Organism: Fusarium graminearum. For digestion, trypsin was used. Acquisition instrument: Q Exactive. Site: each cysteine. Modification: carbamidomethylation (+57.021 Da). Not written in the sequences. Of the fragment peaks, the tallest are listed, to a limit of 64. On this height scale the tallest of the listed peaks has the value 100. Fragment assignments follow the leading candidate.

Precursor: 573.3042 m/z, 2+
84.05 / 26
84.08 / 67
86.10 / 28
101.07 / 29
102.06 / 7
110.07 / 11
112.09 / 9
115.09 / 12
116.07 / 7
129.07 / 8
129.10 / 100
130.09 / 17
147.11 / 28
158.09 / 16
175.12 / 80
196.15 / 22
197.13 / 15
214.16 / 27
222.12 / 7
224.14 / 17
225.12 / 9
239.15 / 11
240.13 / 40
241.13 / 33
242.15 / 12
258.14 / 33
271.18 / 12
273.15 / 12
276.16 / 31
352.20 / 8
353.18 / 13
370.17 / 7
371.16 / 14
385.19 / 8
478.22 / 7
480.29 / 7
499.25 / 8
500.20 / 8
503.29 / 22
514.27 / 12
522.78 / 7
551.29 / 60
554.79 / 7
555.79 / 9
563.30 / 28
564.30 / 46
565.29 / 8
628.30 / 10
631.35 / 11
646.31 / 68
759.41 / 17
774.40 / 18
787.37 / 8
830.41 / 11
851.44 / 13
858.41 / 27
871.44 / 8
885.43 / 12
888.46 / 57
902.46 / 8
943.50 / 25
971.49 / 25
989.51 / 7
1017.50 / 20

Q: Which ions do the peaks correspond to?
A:
175.12,y1
503.29,y5
631.35,y6
759.41,y7
888.46,y8
522.78,y9 2+
787.37,b7
858.41,b8
971.49,b9
158.09,y1-NH3
271.18,y2-NH3
871.44,y8-NH3
514.27,y9-NH3 2+
241.13,b2-NH3
370.17,b3-NH3
385.19,b7-H2O 2+
830.41,a8
943.50,a9
564.30,parent-H2O 2+
84.05,E-H2O immonium
86.10,L/I immonium
101.07,Q immonium
102.06,E immonium
112.09,R-NH3 immonium

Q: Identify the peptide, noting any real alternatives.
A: TREQQGSALR
Est. probability: 99%
Also possible: none